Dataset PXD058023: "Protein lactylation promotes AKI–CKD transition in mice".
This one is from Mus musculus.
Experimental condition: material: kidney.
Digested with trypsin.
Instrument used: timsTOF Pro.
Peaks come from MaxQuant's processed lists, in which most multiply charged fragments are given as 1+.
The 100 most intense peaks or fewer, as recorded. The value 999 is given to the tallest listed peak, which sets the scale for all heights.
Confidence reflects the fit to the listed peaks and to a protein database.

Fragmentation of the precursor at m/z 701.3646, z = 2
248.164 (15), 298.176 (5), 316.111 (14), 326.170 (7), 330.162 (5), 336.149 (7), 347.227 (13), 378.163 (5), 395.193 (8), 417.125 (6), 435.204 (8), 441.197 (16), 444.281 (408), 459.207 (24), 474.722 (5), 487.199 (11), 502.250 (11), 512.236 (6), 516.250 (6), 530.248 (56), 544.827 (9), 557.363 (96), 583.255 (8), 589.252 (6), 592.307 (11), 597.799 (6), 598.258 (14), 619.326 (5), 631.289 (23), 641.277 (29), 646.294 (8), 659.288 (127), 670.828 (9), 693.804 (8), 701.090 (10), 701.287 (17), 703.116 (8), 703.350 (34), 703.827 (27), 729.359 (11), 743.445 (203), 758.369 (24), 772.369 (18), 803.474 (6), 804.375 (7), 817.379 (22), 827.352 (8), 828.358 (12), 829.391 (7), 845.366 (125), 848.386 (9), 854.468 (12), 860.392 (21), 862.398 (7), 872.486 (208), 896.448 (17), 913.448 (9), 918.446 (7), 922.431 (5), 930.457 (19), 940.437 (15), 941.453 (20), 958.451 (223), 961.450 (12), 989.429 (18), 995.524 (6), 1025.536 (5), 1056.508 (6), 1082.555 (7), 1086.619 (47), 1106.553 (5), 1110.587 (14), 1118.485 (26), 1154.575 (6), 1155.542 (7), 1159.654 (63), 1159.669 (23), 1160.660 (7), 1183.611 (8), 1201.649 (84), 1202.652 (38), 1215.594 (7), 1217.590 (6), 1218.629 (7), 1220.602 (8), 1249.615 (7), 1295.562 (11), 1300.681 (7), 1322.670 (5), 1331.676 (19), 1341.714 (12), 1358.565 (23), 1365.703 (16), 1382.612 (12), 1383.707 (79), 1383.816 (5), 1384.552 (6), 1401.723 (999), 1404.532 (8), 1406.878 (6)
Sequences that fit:
1) AEDK(+86.04)EWIPVTK, probability 0.90
PTMs: hydroxyisobutyrylation on K4; Formula: C64H100N14O21; From protein: Small ribosomal subunit protein uS5 (Rps2, P25444); Location: 55-65; Protein's organism: Mus musculus
Ion assignments: internal-PVT 298.176, b3 316.111, y3 347.227, internal-EDK(+86.04)-H2O 441.197, y4 444.281, internal-EDK(+86.04) 459.207, a4 502.250, b4-H2O 512.236, b4 530.248, y5 557.363, a5 631.289, b5-H2O 641.277, b5 659.288, y6 743.445, b6-H2O 827.352, b6 845.366, y7 872.486, a7 930.457, b7-H2O 940.437, b7 958.451, y8 1086.619, b9 1154.575, y9 1201.649, y9 M+1 1202.652, p 1401.723